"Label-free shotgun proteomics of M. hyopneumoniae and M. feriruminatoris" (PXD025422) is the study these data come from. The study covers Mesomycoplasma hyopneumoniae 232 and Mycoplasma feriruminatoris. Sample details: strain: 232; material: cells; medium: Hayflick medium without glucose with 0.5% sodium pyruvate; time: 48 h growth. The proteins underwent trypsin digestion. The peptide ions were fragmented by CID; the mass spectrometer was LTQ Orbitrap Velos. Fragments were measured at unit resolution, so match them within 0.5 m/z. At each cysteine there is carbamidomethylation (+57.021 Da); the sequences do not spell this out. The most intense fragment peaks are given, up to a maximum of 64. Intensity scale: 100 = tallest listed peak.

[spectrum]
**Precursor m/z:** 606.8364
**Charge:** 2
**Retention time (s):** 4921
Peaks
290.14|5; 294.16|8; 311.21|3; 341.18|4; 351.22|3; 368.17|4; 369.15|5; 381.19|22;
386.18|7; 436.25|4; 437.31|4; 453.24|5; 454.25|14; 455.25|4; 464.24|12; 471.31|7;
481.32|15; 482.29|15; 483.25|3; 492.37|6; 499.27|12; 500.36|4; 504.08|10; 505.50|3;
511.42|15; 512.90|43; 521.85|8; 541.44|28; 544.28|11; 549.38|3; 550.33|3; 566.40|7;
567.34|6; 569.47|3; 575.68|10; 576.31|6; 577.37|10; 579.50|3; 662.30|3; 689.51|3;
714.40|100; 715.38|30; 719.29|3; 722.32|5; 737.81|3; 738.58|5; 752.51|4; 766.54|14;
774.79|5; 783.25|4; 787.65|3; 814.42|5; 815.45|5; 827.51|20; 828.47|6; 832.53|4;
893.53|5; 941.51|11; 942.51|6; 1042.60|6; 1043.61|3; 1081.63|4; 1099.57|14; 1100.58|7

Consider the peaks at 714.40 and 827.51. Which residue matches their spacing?
The observed gap, 113.11, agrees with the residue mass of leucine or isoleucine (L/I), 113.08.

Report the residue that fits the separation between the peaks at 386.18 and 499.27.
The gap comes to 113.09. The residue that fits is leucine or isoleucine (L/I), residue mass 113.08.

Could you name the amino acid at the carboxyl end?
K = lysine.

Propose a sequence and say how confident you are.
IGTNILGYSFK (99%)

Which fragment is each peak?
294.16 → y2+
381.19 → y3+
544.28 → y4+
714.40 → y6+
827.51 → y7+
941.51 → y8+
1042.60 → y9+
521.85 → y9++
1099.57 → y10+
386.18 → b4+
499.27 → b5+
832.53 → b8+
512.90 → y9-H2O++
1081.63 → y10-H2O+
541.44 → y10-H2O++
368.17 → b4-H2O+
369.15 → b4-NH3+
481.32 → b5-H2O+
482.29 → b5-NH3+
814.42 → b8-H2O+
483.25 → b5-NH3+ 13C
500.36 → b5+ 13C
715.38 → y6+ 13C
828.47 → y7+ 13C
942.51 → y8+ 13C
1043.61 → y9+ 13C
1100.58 → y10+ 13C

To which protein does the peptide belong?
ABC transporter domain-containing protein (mhp395, Q600Q9, Mesomycoplasma hyopneumoniae), residues 94 to 104.